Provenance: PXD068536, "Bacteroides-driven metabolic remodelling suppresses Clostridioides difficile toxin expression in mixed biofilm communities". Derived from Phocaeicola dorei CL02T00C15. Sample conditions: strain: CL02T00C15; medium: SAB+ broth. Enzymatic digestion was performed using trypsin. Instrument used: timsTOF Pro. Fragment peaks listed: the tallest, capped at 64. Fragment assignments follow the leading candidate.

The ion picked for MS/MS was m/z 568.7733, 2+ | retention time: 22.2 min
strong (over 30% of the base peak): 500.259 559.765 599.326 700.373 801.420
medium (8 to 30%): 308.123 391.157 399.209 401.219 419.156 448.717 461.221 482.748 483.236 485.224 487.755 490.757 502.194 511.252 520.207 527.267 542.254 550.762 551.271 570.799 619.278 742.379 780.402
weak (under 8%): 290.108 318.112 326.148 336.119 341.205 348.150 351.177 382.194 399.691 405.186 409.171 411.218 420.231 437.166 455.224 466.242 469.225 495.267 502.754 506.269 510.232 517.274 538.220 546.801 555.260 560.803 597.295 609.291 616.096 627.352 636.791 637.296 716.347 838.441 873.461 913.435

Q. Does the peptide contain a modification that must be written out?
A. Yes. Modification entry: deamidation on N1.

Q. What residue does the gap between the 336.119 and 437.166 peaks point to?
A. Measured gap 101.047 versus residue mass 101.048: a match to threonine (T).

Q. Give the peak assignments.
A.
| m/z | ion |
|---|---|
| 700.373 | y6 |
| 801.420 | y7 |
| 500.259 | y4 |
| 599.326 | y5 |
| 559.765 | precursor-H2O^2+ |
| 520.207 | b5-H2O |
| 482.748 | y8^2+ |
| 401.219 | y7^2+ |
| 511.252 | y9^2+ |
| 399.209 | y3 |
| 308.123 | a3 |
| 419.156 | b4-H2O |
| 619.278 | b6-H2O |
| 483.236 | y4-NH3 |
| 318.112 | b3-H2O |
| 409.171 | a4 |
| 437.166 | b4 |
| 538.220 | b5 |
| 336.119 | b3 |
| 326.148 | internal TSH |

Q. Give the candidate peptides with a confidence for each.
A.
#1 N[+0.9840]GYTTVTSHR: 0.99